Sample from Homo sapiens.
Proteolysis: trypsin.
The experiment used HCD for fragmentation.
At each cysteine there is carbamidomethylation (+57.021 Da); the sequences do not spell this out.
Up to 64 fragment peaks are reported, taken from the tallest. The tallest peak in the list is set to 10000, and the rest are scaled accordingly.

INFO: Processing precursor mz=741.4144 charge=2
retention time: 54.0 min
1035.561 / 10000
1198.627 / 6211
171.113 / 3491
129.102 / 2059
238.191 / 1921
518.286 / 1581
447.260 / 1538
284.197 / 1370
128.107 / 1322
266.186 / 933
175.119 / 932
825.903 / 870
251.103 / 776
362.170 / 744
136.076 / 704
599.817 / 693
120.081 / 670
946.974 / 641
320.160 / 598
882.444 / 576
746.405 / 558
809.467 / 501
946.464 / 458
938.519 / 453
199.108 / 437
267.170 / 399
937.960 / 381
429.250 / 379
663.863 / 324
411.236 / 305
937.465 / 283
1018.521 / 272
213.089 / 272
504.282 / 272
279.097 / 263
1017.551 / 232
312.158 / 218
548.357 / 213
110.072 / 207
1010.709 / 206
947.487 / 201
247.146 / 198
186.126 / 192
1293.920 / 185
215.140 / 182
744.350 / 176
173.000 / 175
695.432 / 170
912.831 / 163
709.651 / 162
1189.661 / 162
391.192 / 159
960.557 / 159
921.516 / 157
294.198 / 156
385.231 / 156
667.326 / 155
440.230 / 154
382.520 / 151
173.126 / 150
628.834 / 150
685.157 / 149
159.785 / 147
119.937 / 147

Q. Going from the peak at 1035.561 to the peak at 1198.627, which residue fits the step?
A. The spacing of 163.066 matches tyrosine (Y), whose residue mass is 163.063.

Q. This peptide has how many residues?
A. It contains 11 residues.

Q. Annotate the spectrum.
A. 120.081 is F immonium; 128.107 is a(1); 136.076 is Y immonium; 175.119 is y(1); 266.186 is b(2)-H2O; 267.170 is b(2)-NH3; 284.197 is b(2); 429.250 is b(3)-H2O; 447.260 is b(3); 518.286 is y(8)^2+; 548.357 is y(4); 599.817 is y(9)^2+; 663.863 is y(10)^2+; 809.467 is y(6); 938.519 is y(7); 1017.551 is y(8)-H2O; 1035.561 is y(8); 1198.627 is y(9)

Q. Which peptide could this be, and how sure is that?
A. (+42.01)-IKYPENFFLLR
Confidence: 99%

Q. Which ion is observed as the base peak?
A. m/z 1035.561, ion y(8), the last 8 residues (PENFFLLR), charge 1+.

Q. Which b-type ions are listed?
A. b2 and b3.

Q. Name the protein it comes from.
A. Serine/threonine-protein phosphatase PP1-alpha catalytic subunit (PPP1CA, P62136), residues 112 to 122 (shared; other genes: 2).

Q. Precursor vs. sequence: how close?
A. The m/z should be 741.4112 in theory, so the error is +4.3 ppm.